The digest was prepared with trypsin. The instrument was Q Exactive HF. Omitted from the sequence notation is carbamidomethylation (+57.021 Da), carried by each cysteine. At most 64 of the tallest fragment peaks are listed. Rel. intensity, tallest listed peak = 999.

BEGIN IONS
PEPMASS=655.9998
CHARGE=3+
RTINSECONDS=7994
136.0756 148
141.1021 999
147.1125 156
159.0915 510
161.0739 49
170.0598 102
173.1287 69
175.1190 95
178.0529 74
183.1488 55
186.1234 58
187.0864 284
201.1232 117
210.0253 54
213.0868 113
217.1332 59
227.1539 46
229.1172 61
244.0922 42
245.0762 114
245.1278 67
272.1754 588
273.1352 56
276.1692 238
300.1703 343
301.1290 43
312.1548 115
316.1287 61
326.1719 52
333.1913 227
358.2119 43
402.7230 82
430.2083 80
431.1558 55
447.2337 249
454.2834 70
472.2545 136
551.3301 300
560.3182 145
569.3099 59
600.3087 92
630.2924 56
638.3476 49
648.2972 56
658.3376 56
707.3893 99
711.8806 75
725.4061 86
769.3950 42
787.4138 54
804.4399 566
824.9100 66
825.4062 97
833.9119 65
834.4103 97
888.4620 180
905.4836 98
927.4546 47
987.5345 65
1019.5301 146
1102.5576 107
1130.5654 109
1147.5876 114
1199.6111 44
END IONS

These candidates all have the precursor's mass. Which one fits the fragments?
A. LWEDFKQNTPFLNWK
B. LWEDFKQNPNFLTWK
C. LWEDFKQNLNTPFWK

Best fit: A
Counting the matched b and y ions gives 15 for A, 10 for B and 10 for C.

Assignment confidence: 0.99
Peaks accounted for: [(272.1754, "a2"), (804.4399, "y6"), (159.0915, "immonium W"), (300.1703, "b2"), (447.2337, "y3"), (276.1692, "int. FK"), (333.1913, "y2"), (888.4620, "y7-NH3"), (147.1125, "y1"), (1019.5301, "y8"), (560.3182, "y4"), (472.2545, "int. PFLN"), (245.0762, "int. ED"), (1147.5876, "y9"), (1130.5654, "y9-NH3"), (707.3893, "y5"), (905.4836, "y7"), (834.4103, "y13^2+ isotope"), (825.4062, "y13-NH3^2+"), (402.7230, "y6^2+"), (430.2083, "y3-NH3"), (711.8806, "y11^2+"), (245.1278, "int. PF"), (824.9100, "y13-H2O^2+"), (833.9119, "y13^2+"), (316.1287, "int. WE"), (217.1332, "int. PF-CO"), (273.1352, "int. NW-CO"), (658.3376, "int. PFLNW"), (431.1558, "int. WED"), (787.4138, "y6-NH3"), (638.3476, "y10^2+"), (358.2119, "int. PFL"), (301.1290, "int. NW"), (769.3950, "y12^2+")]